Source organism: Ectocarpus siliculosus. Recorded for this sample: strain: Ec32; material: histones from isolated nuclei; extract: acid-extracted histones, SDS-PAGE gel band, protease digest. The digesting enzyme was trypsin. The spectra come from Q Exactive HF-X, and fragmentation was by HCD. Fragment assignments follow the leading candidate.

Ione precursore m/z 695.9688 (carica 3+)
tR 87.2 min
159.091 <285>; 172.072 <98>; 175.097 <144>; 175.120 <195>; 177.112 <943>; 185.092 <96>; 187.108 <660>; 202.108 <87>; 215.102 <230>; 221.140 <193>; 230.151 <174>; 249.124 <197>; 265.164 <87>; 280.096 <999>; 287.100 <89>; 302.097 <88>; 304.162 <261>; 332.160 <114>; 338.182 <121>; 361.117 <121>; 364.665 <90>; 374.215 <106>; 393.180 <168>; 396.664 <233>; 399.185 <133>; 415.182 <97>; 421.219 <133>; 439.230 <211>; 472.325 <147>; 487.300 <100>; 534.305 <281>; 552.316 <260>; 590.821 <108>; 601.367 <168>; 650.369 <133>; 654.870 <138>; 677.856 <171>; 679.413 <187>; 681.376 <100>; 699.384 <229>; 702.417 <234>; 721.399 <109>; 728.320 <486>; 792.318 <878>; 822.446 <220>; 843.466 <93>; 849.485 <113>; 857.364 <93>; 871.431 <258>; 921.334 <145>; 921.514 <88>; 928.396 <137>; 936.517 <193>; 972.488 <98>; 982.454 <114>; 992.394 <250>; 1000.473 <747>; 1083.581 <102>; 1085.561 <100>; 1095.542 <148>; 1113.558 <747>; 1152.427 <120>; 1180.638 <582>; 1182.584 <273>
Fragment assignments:
175.12  y1+ +R
304.16  y2+ +E
792.32  y6+
396.66  y6++
992.39  y8+ +AE
1152.43  y9+ +C[Carbamidomethyl]
215.10  b2+ +DV
728.32  y6-CH4SO+
364.67  y6-CH4SO++
857.36  y7-CH4SO+
928.40  y8-CH4SO+
399.19  b4-H2O+
187.11  a2+
361.12  internal C[Carbamidomethyl]AE
159.09  imm W
Best hit: DVTTFLAWC[Carbamidomethyl]AEPEM[Oxidation]DER, high
Modifications: carbamidomethylation on C9 and oxidation on M14
Mass error: +1.3 ppm
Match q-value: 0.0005
Protein match: Ubiquinol cytochrome c reductase cytochrome c1 prec (ISS) (QCR, D7FVX8)
Location: 226-242
Organism: Ectocarpus siliculosus
Precursor neutral mass: 2084.885 Da
Order not fixed by the main ion series: D1-V2, T3-W8, A10-E11, P12-D15
Probably mixed in: GGGDDYLTKPFSFTELLAR, charge 3, m/z 696.35; its peaks: b3+ 172.07, b4+ 287.10, y4+ 472.33, y5+ 601.37, y6+ 702.42, y7+ 849.49, y8+ 936.52, y9+ 1083.58, y10+ 1180.64